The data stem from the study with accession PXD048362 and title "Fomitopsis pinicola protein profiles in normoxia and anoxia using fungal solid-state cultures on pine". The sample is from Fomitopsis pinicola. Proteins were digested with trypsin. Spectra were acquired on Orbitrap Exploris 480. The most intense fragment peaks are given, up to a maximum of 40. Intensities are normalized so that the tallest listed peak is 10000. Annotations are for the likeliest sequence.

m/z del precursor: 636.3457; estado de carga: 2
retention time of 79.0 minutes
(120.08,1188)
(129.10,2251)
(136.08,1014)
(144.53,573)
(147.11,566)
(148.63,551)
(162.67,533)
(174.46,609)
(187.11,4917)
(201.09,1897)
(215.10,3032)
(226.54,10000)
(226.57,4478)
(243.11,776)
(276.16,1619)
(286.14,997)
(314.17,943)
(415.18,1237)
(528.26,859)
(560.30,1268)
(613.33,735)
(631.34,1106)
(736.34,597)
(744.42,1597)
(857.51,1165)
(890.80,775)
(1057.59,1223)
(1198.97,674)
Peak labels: 276.16 -> y2 +KE, 560.30 -> y5 +GNL, 631.34 -> y6 +A, 744.42 -> y7 +I, 857.51 -> y8 +L, 1057.59 -> y10 +AE, 215.10 -> b2 +DV, 286.14 -> b3 +A, 415.18 -> b4 +E, 528.26 -> b5 +L, 613.33 -> y6-H2O, 187.11 -> a2, 201.09 -> int AE, 243.11 -> int AGN, 314.17 -> int AEL
Matches:
1) DVAELIAGNLKE - very high, 99%
Molecular formula: C55H94N14O20 | Calculated monoisotopic mass: 1270.6769 Da | Explained intensity: 50% | Cleavages seen: 7 of 11 | From protein: FAD dependent oxidoreductase domain-containing protein (FOMPIDRAFT_1022029, S8G0B1) | Protein positions: 356-367 | Measured neutral mass: 1270.677 Da | Stretches of unproven order: D1-V2, G8-L10, K11-E12